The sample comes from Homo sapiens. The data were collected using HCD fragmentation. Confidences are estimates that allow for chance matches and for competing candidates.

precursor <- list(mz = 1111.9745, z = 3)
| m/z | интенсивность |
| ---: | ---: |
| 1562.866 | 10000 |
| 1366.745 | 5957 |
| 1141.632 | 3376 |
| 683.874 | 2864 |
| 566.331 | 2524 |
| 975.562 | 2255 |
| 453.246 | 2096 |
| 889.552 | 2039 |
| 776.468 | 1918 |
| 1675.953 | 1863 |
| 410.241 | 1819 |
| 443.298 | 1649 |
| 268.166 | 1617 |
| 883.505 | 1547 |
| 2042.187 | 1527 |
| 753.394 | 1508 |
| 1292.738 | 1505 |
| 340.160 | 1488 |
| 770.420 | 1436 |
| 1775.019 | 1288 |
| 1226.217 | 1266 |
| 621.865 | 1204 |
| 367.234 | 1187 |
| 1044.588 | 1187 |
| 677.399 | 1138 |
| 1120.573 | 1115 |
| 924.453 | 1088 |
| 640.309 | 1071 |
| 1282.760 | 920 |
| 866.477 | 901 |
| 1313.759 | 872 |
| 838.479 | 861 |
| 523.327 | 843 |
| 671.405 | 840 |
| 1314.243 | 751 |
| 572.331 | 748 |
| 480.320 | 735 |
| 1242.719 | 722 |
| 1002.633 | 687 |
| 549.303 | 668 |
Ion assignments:
443.298,y4+
671.405,y6+ +EV
1044.588,y9+ +EIM
1141.632,y10+ +P
1366.745,y12+ +PQ
683.874,y12++
1562.866,y14+ +PV
1675.953,y15+ +L
838.479,y15++
1775.019,y16+ +V
2042.187,y19+ +PAV
1226.217,y23++
1282.760,y24++ +L
770.420,b7+
883.505,b8+ +L
1292.738,b12+
640.309,b6-NH3+
753.394,b7-NH3+
866.477,b8-NH3+
268.166,internal PAV
340.160,internal PQN
367.234,internal PAVV
410.241,internal PLAQ
453.246,internal LPQN
480.320,internal PAVVL
566.331,internal PQNIL
Best match: GFLPQNILPLAQPAVVLPVPQPEIMEVPKAK [90%]
PTMs: none; Bonds covered: 11 of 30; Protein: Beta-casein (CSN2, P05814); Measured neutral mass: 3332.902 Da